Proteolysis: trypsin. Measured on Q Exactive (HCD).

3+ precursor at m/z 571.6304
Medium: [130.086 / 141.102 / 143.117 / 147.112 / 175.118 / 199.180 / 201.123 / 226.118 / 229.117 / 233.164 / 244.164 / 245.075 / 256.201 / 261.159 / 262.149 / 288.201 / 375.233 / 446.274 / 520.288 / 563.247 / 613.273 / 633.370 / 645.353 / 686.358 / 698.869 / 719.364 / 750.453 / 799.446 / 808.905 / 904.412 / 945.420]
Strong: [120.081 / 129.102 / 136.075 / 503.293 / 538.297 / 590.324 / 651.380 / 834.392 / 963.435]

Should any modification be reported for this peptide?
No.

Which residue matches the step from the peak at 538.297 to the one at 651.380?
The residue mass of leucine or isoleucine (L/I) is 113.084, which matches the gap of 113.083.

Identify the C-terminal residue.
That is arginine (R).

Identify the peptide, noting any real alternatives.
#1 HTLSVLVEDESGALSR (99%)

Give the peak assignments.
651.380 (b6); 590.324 (y6); 834.392 (y8); 503.293 (y5); 963.435 (y9); 538.297 (b5); 175.118 (y1); 719.364 (y7); 520.288 (b5-H2O); 201.123 (internal-LS); 229.117 (internal-VE); 750.453 (b7); 245.075 (internal-ED); 633.370 (b6-H2O); 375.233 (y3); 262.149 (y2); 446.274 (y4); 945.420 (y9-H2O)

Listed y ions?
y1, y2, y3, y4, y5, y6, y7, y8 and y9.

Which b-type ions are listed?
b5, b6 and b7.